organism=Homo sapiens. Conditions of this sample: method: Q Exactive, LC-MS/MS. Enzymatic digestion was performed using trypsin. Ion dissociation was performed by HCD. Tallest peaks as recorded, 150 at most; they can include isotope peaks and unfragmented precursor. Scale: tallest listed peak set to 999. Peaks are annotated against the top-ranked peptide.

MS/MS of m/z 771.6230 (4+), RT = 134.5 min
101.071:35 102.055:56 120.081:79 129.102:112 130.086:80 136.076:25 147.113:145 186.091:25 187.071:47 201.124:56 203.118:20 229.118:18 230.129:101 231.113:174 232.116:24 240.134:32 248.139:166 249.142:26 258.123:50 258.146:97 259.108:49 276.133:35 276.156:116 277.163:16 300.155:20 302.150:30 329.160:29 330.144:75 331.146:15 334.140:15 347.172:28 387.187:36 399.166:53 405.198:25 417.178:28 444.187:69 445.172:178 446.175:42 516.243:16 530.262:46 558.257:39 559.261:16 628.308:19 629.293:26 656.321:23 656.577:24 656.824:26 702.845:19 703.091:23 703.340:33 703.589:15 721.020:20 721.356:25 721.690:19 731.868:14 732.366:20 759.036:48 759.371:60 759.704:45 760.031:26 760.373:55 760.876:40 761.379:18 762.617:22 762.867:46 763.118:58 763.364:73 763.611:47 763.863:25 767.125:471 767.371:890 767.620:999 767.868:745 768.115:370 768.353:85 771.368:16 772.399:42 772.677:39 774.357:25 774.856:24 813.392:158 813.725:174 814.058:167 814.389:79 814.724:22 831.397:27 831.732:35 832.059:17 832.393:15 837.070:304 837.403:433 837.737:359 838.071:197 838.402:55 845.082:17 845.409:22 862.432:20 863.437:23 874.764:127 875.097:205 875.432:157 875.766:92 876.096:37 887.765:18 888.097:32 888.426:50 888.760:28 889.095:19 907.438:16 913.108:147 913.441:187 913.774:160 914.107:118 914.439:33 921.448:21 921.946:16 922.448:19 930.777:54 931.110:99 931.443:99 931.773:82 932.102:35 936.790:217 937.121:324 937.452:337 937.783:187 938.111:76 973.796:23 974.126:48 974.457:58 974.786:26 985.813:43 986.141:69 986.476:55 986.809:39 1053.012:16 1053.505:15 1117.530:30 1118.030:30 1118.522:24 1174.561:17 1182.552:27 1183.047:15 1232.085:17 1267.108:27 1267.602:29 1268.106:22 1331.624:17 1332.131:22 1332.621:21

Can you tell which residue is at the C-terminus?
The residue is lysine (K).

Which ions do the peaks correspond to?
147.113 -> y1 +K | 276.156 -> y2 +E | 405.198 -> y3 +E | 921.448 -> y15²⁺ | 721.020 -> y17³⁺ +YR | 759.036 -> y18³⁺ +N | 813.392 -> y19³⁺ +Y | 837.070 -> y20³⁺ +A | 874.764 -> y21³⁺ +I | 913.108 -> y22³⁺ +D | 985.813 -> y24³⁺ +FA | 276.133 -> b2 +QF | 347.172 -> b3 +A | 831.397 -> b14²⁺ | 129.102 -> y1-H2O | 130.086 -> y1-NH3 | 258.146 -> y2-H2O | 387.187 -> y3-H2O | 702.845 -> y11-H2O²⁺ | 703.340 -> y11-NH3²⁺ | 258.123 -> b2-H2O | 259.108 -> b2-NH3 | 329.160 -> b3-H2O | 330.144 -> b3-NH3 | 444.187 -> b4-H2O | 445.172 -> b4-NH3 | 558.257 -> b5-NH3 | 628.308 -> b6-H2O | 629.293 -> b6-NH3 | 774.357 -> b13-NH3²⁺ | 1267.108 -> b21-NH3²⁺ | 1331.624 -> b22-NH3²⁺ | 101.071 -> a1 | 248.139 -> a2 | 767.125 -> precursor-H2O⁴⁺ | 767.371 -> precursor-NH3⁴⁺ | 187.071 -> internal AD | 201.124 -> internal DI-CO | 229.118 -> internal DI | 300.155 -> internal ADI | 334.140 -> internal FAD | 102.055 -> imm E | 120.081 -> imm F | 136.076 -> imm Y | 249.142 -> a2 isotope | 331.146 -> b3-NH3 isotope | 446.175 -> b4-NH3 isotope | 559.261 -> b5-NH3 isotope | 721.356 -> y17³⁺ isotope | 721.690 -> y17³⁺ 2nd isotope | 759.371 -> y18³⁺ isotope | 759.704 -> y18³⁺ 2nd isotope | 767.620 -> precursor-NH3⁴⁺ isotope | 767.868 -> precursor-NH3⁴⁺ 2nd isotope | 768.115 -> precursor-NH3⁴⁺ 3rd isotope | 774.856 -> b13-NH3²⁺ isotope | 813.725 -> y19³⁺ isotope | 814.058 -> y19³⁺ 2nd isotope | 814.389 -> y19³⁺ 3rd isotope | 837.403 -> y20³⁺ isotope | 837.737 -> y20³⁺ 2nd isotope | 838.071 -> y20³⁺ 3rd isotope | 875.097 -> y21³⁺ isotope | 875.432 -> y21³⁺ 2nd isotope | 875.766 -> y21³⁺ 3rd isotope | 913.441 -> y22³⁺ isotope | 913.774 -> y22³⁺ 2nd isotope | 914.107 -> y22³⁺ 3rd isotope | 921.946 -> y15²⁺ isotope | 922.448 -> y15²⁺ 2nd isotope | 986.141 -> y24³⁺ isotope | 986.476 -> y24³⁺ 2nd isotope | 986.809 -> y24³⁺ 3rd isotope | 1267.602 -> b21-NH3²⁺ isotope | 1268.106 -> b21-NH3²⁺ 2nd isotope | 1332.131 -> b22-NH3²⁺ isotope

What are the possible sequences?
QFADIAYNYRHGQPIPRVEYMEEEK [very strong, 99%]

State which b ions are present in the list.
b2, b3 and b14.

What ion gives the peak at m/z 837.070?
The peak at m/z 837.070 is the ion y20³⁺, which here means the last 20 residues (AYNYRHGQPIPRVEYMEEEK), charge 3+.